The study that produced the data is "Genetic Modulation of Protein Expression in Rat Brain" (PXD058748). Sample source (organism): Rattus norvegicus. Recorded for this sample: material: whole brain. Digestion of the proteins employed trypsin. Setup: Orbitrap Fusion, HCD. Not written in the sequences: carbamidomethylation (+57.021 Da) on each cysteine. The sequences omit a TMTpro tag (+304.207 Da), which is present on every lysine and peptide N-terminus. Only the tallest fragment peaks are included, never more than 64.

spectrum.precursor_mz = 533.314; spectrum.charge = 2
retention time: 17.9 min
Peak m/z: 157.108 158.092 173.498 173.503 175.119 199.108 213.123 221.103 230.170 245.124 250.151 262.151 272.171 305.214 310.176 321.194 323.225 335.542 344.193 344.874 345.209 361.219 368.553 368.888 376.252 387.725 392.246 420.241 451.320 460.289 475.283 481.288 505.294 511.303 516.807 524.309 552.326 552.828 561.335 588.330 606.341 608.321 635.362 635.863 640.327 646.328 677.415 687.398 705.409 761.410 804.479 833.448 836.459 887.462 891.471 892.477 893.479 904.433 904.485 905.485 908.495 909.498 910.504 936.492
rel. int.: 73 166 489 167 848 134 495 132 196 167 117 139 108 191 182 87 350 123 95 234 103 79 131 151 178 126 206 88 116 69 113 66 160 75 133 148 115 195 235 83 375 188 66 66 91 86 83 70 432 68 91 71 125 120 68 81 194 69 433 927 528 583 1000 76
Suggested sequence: AETVVSR
Probability correct: 99%
PTMs: only the fixed ones
Calculated mass: 1064.6151 Da
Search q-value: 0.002
Species: Rattus norvegicus
Observed mass: 1064.613 Da
Order not fixed by the main ion series: none
Marked peaks:
- 175.119: y1
- 705.409: b4
- 606.341: b3
- 561.335: y5
- 305.214: intact tag
- 376.252: b1
- 245.124: y2-NH3
- 158.092: y1-NH3
- 505.294: b2
- 524.309: precursor-H2O++
- 262.151: y2
- 344.193: y3-NH3
- 804.479: b5
- 588.330: b3-H2O
- 677.415: a4
- 361.219: y3
- 157.108: y1-H2O
- 687.398: b4-H2O
- 460.289: y4